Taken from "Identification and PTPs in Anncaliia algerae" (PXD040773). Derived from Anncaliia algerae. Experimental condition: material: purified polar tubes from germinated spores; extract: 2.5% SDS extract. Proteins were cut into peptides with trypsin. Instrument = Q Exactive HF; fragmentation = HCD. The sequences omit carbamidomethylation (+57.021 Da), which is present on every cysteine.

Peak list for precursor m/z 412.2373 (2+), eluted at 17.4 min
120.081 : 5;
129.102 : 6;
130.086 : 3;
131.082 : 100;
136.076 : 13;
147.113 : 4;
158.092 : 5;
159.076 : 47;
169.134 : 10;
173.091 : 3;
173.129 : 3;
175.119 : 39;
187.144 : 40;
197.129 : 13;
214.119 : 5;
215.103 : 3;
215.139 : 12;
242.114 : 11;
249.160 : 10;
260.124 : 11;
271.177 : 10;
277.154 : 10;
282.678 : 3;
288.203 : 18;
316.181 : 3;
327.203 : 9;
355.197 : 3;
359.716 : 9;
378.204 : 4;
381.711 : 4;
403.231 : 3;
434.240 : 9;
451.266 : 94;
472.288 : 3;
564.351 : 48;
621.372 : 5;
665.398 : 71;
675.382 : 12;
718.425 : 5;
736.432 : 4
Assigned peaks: a2 131.082, Y immonium 136.076, y1-NH3 158.092, b2 159.076, AT internal 173.091, y1 175.119, TL-CO internal 187.144, TL-H2O internal 197.129, TL internal 215.139, b3-H2O 242.114, LY-CO internal 249.160, b3 260.124, y2-NH3 271.177, LY internal 277.154, y4^2 282.678, y2 288.203, b4-H2O 355.197, y6-H2O^2 359.716, TLY internal 378.204, p-H2O^2 403.231, y3-NH3 434.240, y3 451.266, y4 564.351, y5 665.398, y6-H2O 718.425, y6 736.432
Suggested sequence: SATLYLR (confident)
Chemical formula: C37H62N10O11; Matched intensity: 89%; Species: Anncaliia algerae